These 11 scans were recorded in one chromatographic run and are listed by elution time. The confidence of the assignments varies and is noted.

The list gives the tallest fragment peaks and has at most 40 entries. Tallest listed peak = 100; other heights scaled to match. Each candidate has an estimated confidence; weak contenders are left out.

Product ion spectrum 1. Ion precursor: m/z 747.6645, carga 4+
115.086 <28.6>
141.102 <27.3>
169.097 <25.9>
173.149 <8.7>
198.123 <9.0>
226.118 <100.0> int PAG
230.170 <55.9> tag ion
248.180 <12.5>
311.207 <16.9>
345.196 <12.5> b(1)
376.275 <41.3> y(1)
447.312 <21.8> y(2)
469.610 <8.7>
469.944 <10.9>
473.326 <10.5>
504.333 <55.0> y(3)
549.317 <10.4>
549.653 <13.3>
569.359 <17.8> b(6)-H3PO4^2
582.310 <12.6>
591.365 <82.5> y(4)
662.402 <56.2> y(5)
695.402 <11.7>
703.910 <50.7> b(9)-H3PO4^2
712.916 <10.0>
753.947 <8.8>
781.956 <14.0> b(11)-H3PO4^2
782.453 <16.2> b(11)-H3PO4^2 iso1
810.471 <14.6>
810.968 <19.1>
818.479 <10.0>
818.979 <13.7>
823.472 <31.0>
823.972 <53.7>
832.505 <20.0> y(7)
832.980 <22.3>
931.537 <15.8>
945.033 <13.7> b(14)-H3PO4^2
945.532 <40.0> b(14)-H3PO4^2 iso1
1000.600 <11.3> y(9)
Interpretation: [TMT6plex]-DK[TMT6plex]RPLS[Phospho]GPDVGTPQPAGLASGAK[TMT6plex] with an M+1 precursor
Match confidence: 95%
Cleavages seen: 8 of 22

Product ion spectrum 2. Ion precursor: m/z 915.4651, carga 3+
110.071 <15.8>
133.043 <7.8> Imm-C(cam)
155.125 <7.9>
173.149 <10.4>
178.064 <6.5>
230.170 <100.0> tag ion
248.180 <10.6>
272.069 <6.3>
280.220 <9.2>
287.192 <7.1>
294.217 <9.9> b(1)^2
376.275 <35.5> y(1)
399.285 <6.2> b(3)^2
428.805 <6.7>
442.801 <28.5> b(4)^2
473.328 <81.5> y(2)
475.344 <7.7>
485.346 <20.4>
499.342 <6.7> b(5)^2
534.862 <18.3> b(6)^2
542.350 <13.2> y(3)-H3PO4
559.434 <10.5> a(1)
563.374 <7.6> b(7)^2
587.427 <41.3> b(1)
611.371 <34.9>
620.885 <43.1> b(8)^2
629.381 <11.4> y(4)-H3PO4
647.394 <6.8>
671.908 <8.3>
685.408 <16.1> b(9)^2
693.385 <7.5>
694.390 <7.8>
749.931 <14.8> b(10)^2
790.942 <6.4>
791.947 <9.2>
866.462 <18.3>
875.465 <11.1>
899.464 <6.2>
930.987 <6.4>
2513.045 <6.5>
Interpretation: [TMT6plex]-K[TMT6plex]PLSLAGDEETEC[Carbamidomethyl]QSS[Phospho]PK[TMT6plex] with an M+1 precursor
Match confidence: 90%
Could also be: [TMT6plex]-K[TMT6plex]PLSLAGDEET[Phospho]EC[Carbamidomethyl]QSSPK[TMT6plex] with an M+1 precursor - 5%
Localization is not certain.
Cleavages seen: 11 of 17

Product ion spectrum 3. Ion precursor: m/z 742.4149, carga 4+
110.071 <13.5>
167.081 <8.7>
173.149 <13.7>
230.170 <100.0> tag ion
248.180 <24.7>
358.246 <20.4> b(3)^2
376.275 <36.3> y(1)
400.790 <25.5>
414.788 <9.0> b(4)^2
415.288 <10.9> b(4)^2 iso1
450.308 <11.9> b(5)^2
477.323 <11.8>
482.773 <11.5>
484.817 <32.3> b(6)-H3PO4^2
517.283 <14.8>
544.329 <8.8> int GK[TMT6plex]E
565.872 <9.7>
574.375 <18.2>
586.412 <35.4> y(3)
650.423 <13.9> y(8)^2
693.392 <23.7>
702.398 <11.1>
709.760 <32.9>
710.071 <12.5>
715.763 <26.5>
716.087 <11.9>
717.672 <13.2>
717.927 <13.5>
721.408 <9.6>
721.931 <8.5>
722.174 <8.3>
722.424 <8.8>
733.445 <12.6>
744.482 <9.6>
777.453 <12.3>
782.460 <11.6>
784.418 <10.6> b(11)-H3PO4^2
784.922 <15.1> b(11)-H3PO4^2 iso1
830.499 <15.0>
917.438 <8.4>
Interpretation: [TMT6plex]-K[TMT6plex]AGLAS[Phospho]PEEEDAVGK[TMT6plex]EPLK[TMT6plex] with an M+2 precursor
Match confidence: 90%
Cleavages seen: 6 of 18

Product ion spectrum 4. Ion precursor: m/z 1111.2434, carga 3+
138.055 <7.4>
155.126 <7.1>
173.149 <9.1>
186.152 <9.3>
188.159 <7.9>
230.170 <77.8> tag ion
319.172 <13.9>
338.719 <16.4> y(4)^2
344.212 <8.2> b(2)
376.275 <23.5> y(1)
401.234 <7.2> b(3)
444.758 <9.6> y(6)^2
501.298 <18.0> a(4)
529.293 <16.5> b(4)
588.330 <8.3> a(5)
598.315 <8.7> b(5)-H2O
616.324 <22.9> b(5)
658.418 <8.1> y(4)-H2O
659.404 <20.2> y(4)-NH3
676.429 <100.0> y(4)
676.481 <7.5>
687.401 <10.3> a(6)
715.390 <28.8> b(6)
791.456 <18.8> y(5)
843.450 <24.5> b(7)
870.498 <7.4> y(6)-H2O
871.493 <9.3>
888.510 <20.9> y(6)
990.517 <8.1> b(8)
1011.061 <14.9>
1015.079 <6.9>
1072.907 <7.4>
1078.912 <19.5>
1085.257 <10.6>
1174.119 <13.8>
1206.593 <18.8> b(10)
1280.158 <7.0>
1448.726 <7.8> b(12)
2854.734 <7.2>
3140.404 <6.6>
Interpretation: [TMT6plex]-GGGQSVQFTDIET[Phospho]LK[TMT6plex]QESPN[Deamidated]GSRK[TMT6plex]
Match confidence: 90%
Cleavages seen: 13 of 23

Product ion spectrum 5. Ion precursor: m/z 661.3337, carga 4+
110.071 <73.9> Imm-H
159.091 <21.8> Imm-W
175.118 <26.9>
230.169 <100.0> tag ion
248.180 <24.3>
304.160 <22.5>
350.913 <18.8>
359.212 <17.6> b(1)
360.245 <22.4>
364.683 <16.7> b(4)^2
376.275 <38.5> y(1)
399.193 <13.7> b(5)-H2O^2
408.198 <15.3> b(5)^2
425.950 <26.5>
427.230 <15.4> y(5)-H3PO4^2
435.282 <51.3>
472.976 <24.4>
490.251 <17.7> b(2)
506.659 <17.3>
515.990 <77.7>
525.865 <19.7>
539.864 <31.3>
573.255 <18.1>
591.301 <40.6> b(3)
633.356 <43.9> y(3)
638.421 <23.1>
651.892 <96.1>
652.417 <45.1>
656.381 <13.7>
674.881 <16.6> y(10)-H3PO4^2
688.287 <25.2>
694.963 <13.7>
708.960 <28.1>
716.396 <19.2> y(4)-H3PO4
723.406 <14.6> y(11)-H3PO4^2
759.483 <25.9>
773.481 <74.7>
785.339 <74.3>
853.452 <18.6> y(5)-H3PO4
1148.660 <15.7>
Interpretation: [TMT6plex]-EMTHSWPPPLTAIHT[Phospho]PC[Carbamidomethyl]K[TMT6plex] with an M+1 precursor
Match confidence: 95%
Cleavages seen: 7 of 17

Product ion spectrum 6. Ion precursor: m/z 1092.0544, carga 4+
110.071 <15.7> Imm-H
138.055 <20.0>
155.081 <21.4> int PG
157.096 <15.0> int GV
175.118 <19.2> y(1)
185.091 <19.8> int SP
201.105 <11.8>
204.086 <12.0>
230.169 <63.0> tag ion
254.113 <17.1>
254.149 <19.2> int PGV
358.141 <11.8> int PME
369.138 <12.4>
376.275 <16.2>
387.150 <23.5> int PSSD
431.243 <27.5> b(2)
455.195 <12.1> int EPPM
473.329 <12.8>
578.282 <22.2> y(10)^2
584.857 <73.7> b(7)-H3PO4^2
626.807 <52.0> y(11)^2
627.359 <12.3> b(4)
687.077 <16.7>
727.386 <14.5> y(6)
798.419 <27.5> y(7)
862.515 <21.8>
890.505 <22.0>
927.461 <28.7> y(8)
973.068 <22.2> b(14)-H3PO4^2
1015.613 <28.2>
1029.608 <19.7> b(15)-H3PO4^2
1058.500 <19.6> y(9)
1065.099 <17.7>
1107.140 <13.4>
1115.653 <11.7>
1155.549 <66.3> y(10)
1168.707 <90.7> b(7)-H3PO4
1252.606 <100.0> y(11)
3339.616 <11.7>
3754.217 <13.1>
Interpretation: [TMT6plex]-NSPVTK[TMT6plex]T[Phospho]PPRDLPTIPGVTSPSSDEPPMEASQSHLR with an M+1 precursor
Match confidence: 75%
Could also be: [TMT6plex]-NSPVT[Phospho]K[TMT6plex]TPPRDLPTIPGVTSPSSDEPPMEASQSHLR with an M+1 precursor - 5%
Localization is not certain.

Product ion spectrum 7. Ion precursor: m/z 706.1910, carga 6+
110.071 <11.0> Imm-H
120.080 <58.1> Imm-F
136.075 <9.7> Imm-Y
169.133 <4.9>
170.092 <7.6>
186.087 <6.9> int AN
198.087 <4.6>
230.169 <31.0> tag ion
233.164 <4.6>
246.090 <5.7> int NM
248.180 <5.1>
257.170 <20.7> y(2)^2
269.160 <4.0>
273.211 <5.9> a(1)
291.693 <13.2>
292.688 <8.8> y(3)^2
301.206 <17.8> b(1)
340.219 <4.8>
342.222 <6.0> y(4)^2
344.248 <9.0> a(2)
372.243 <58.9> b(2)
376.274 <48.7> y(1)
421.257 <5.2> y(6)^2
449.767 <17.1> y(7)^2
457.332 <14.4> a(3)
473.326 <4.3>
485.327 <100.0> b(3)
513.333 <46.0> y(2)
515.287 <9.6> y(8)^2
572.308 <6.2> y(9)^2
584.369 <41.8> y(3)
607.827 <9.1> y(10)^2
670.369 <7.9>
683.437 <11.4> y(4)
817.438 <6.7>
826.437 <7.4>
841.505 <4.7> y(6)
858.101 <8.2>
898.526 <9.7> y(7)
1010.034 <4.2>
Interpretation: [TMT6plex]-AAIPPPVYEEQDRPRS[Phospho]PTGPSNSFLANMGGTVAHK[TMT6plex] with an M+2 precursor
Match confidence: 35%
Could also be: [TMT6plex]-AAIPPPVYEEQDRPRS[Phospho]PTGPSN[Deamidated]SFLANMGGTVAHK[TMT6plex] with an M+1 precursor - 15%; [TMT6plex]-AAIPPPVYEEQDRPRSPTGPSNS[Phospho]FLANMGGTVAHK[TMT6plex] with an M+2 precursor - 10%; [TMT6plex]-AAIPPPVYEEQDRPRSPTGPS[Phospho]NSFLANMGGTVAHK[TMT6plex] with an M+2 precursor - 10%

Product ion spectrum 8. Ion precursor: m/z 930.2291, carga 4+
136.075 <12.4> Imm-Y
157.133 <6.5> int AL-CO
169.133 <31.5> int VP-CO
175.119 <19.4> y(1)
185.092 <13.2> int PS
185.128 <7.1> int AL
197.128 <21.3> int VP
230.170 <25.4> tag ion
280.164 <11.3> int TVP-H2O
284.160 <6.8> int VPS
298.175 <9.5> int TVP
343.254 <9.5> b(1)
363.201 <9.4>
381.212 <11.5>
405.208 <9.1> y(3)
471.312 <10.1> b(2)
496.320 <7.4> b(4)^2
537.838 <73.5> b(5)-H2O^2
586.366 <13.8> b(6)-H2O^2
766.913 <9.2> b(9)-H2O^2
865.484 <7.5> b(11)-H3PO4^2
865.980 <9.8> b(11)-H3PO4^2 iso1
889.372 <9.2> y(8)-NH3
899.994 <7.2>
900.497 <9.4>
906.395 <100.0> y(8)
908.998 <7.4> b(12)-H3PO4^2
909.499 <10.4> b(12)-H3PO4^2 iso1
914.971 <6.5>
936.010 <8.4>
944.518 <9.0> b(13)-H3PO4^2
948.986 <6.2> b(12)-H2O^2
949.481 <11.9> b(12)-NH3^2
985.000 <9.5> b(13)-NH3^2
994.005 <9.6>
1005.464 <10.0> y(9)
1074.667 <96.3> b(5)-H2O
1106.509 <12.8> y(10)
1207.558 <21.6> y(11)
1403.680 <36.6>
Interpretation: [TMT6plex]-LQYK[TMT6plex]TPPPS[Phospho]YNSALAQP[Oxidation]VTTVPSMGETER with an M+1 precursor
Match confidence: 30%
Could also be: [TMT6plex]-LQYK[TMT6plex]TP[Oxidation]PPS[Phospho]YNSALAQPVTTVPSMGETER with an M+1 precursor - 20%; [TMT6plex]-LQYK[TMT6plex]TPP[Oxidation]PS[Phospho]YNSALAQPVTTVPSMGETER with an M+1 precursor - 20%; [TMT6plex]-LQYK[TMT6plex]TPPP[Oxidation]S[Phospho]YNSALAQPVTTVPSMGETER with an M+1 precursor - 20%
Localization is not certain.

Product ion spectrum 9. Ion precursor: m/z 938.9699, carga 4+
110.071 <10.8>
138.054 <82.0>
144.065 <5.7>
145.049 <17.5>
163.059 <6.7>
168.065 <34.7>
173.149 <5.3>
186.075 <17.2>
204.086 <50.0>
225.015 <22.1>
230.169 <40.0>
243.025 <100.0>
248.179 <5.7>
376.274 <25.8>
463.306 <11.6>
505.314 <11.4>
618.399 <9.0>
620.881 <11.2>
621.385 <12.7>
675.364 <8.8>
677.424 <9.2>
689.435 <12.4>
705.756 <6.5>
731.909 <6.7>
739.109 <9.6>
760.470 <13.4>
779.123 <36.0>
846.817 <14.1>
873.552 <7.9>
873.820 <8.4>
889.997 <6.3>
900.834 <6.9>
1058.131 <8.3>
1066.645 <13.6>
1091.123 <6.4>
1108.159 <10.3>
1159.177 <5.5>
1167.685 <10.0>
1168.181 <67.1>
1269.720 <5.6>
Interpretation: none found

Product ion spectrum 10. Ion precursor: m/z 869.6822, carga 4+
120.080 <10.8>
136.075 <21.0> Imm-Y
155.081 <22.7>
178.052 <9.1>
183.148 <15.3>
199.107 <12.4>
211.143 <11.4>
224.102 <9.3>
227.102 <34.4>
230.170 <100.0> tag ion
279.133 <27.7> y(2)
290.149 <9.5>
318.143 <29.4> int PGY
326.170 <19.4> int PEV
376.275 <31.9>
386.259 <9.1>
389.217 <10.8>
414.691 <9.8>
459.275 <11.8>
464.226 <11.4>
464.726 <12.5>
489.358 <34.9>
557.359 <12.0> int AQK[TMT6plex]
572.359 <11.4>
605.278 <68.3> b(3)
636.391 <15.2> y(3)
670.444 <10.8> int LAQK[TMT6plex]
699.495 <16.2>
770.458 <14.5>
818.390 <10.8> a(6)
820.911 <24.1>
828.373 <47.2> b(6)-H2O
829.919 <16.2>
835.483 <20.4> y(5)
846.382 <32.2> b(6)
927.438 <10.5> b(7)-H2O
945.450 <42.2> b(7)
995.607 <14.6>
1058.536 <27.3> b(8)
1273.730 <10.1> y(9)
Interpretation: [TMT6plex]-MEDPGSVLSTAC[Carbamidomethyl]GT[Phospho]PGYVAPEVLAQK[TMT6plex]PY
Match confidence: 45%
Could also be: [TMT6plex]-MEDPGSVLSTAC[Carbamidomethyl]GTPGY[Phospho]VAPEVLAQK[TMT6plex]PY - 20%; [TMT6plex]-MEDPGSVLS[Phospho]TAC[Carbamidomethyl]GTPGYVAPEVLAQK[TMT6plex]PY - 15%; [TMT6plex]-MEDPGSVLST[Phospho]AC[Carbamidomethyl]GTPGYVAPEVLAQK[TMT6plex]PY - 10%
Localization is not certain.

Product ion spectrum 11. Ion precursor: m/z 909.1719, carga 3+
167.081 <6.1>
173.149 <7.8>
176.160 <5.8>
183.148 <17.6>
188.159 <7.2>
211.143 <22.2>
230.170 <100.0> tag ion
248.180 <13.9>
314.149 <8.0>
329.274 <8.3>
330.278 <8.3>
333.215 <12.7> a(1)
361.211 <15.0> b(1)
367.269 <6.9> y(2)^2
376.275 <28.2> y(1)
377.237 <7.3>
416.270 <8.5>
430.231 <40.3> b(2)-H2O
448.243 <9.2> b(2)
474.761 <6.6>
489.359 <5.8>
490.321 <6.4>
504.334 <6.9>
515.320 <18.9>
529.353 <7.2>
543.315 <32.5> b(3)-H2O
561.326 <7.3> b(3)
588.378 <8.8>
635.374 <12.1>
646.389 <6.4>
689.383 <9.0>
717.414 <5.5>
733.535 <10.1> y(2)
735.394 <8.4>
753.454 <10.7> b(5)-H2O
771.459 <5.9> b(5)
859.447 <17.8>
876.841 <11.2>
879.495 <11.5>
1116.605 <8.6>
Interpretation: [TMT6plex]-MSLPLLAGGVADDINT[Phospho]NK[TMT6plex]K[TMT6plex] with an M+1 precursor
Match confidence: 60%
Could also be: [TMT6plex]-MS[Phospho]LPLLAGGVADDINTNK[TMT6plex]K[TMT6plex] with an M+1 precursor - 25%
Localization is not certain.

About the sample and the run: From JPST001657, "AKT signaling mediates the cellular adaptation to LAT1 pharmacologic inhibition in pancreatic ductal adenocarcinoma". Taxonomy: Homo sapiens. The study asks how pancreatic cancer cells adapt to pharmacologic inhibition of the amino acid transporter LAT1. MIA PaCa-2 cells were treated with the LAT1 inhibitor JPH203, and a second experiment combined it with the AKT inhibitor MK-2206. Each experiment is one TMT-multiplexed set: the phosphoproteomics set was enriched by IMAC and run as several fractions, and the combination set was run as two runs. The proteins underwent trypsin digestion. MS used: Q Exactive.